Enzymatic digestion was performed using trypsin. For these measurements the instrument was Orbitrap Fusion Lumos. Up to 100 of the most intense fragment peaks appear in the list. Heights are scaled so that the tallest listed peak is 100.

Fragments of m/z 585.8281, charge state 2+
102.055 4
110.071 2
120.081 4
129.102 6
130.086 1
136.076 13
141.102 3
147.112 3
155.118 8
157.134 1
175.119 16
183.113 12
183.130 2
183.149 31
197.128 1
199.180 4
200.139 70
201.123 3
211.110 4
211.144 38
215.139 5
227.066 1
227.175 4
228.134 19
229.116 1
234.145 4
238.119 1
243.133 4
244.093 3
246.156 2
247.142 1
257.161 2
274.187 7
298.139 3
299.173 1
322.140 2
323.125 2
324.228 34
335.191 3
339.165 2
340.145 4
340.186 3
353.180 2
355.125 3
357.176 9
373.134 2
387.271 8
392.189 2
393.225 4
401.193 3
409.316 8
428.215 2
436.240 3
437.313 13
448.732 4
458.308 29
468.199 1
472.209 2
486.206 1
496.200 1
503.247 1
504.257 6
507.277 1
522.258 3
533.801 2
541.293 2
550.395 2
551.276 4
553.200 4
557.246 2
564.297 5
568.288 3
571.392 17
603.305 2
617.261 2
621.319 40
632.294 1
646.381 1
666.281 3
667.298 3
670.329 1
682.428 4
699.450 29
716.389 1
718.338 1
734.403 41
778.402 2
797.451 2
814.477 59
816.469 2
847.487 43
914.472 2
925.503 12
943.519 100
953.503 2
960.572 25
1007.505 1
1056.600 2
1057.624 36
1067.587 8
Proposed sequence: NLEDQIALVR
ID confidence: 99%
Theoretical neutral mass: 1169.6404 Da; Mass error: +1.0 ppm; Bond coverage: 9 of 9
Peak identities: imm(E) at 102.06, y1 at 175.12, a2 at 200.14, b2-NH3 at 211.11, internal-LE-CO at 215.14, b2 at 228.13, internal-LE at 243.13, internal-DQ at 244.09, y2-NH3 at 257.16, y2 at 274.19, b3-H2O at 339.17, internal-EDQ-H2O at 355.13, b3 at 357.18, internal-EDQ at 373.13, y3 at 387.27, internal-DQIA at 428.22, y4 at 458.31, y5 at 571.39, y6-NH3 at 682.43, y6 at 699.45, y7-NH3 at 797.45, y7 at 814.48, y8-H2O at 925.50, y8 at 943.52, y9 at 1056.60